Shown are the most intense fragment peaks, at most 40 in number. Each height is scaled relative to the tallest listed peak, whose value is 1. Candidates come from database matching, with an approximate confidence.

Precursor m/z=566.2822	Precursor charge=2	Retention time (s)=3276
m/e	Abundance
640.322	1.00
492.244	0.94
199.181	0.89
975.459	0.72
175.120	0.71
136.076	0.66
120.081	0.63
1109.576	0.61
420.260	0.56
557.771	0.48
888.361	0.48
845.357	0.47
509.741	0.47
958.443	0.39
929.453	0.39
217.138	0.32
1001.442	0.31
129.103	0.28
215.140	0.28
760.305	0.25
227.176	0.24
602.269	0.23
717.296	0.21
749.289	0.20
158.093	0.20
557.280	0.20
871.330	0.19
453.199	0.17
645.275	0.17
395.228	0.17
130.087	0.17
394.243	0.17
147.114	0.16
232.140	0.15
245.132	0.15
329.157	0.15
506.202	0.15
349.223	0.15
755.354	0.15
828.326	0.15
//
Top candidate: LLQDFFNGR plus a sodium ion in place of a proton (+21.982 Da), site not determined
Estimated probability: 90%
Species: Homo sapiens
Identified fragments: y5 640.322, b4 492.244, a2 199.181, y1 175.120, imm F 120.081, precursor-NH3²⁺ 557.771, y7-NH3 888.361, y8²⁺ 509.741, y8-NH3 1001.442, y6-NH3 760.305, b2 227.176, y1-NH3 158.093, precursor-H2O²⁺ 557.280, y7²⁺ 453.199, y2 232.140, y3-NH3 329.157

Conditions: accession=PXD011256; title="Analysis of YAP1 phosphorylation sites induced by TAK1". The biological material was derived from Homo sapiens. Experimental condition: strain: HEK293T; material: cells; genotype: Flag-YAP with HA-TAK1 overexpression; extract: anti-Flag immunoprecipitate (YAP). Protease: trypsin. MS/MS on LTQ Orbitrap Elite, fragmentation by HCD.